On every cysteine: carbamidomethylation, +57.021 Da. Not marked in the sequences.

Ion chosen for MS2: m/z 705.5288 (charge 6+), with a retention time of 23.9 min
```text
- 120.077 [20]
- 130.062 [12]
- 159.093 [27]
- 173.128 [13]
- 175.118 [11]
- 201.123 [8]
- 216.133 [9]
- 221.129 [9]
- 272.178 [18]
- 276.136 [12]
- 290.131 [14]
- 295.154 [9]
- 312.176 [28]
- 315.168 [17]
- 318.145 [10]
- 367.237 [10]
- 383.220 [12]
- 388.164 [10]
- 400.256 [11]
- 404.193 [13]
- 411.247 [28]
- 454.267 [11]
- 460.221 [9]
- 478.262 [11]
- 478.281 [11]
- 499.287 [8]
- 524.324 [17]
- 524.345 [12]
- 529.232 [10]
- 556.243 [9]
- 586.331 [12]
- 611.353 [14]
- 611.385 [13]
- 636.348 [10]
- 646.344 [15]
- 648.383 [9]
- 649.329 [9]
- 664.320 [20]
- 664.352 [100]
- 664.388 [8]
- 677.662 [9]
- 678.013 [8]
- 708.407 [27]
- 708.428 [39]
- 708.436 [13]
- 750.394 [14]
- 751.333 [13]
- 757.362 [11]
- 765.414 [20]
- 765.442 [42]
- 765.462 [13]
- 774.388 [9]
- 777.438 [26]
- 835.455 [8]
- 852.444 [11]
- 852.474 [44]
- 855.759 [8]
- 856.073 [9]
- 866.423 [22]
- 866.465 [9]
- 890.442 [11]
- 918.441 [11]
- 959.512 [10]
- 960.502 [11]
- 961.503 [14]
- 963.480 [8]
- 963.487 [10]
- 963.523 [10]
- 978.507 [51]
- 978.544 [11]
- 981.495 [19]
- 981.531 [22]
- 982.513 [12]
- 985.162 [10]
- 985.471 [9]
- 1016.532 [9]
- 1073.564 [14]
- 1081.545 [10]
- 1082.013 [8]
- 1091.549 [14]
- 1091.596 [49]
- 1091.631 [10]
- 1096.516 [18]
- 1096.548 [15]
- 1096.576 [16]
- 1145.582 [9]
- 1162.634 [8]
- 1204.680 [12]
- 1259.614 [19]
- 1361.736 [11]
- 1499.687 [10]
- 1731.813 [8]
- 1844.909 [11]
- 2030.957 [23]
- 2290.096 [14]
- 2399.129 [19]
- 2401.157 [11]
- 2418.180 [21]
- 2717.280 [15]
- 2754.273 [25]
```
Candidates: {"KYSVWIGGSILASLSTFQQMWISKQEYDESGPSIVHR": "99%"}
Elemental formula: C192H291N49O57S | Calculated monoisotopic mass: 4227.1099 Da | Share of listed intensity explained: 57% | Cleavages seen: 25 of 36 | Observed mass: 4227.129 Da
Identified fragments:
664.352 b5
978.507 b9
1091.596 b10
852.474 y8
765.442 y7
312.176 y2
411.247 y3
159.093 imm W
708.407 y6
777.438 b6
2030.957 y17
866.423 y15++
2418.180 y20
981.495 y9
1259.614 y11
315.168 int. IGGS
524.324 y4
1096.548 y10
646.344 b5-H2O
611.353 y5
1073.564 b10-H2O
2290.096 y19
961.503 b18-NH3++
404.193 int. FQQ
173.128 int. SI-CO
383.220 y7++
276.136 int. FQ
1204.680 b11
478.262 b4
960.502 b9-H2O
918.441 y23+++
1844.909 y16
175.118 y1
2401.157 y20-NH3
636.348 a5
963.487 y9-H2O
1499.687 y13-NH3
388.164 int. QQM
985.162 y25+++
216.133 int. SK
295.154 y2-NH3
677.662 y17+++
1731.813 y15
835.455 y8-NH3
855.759 y21+++
201.123 int. SI

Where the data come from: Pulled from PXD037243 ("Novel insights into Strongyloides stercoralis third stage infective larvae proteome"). The biological source of the sample is Strongyloides stercoralis. Sample conditions: material: infective third-stage larvae (iL3); time: 3 days agar plate culture; extract: RapiGest SF in TEAB lysate, tryptic digest. Protein digestion was performed with trypsin. Measured on TripleTOF 5600.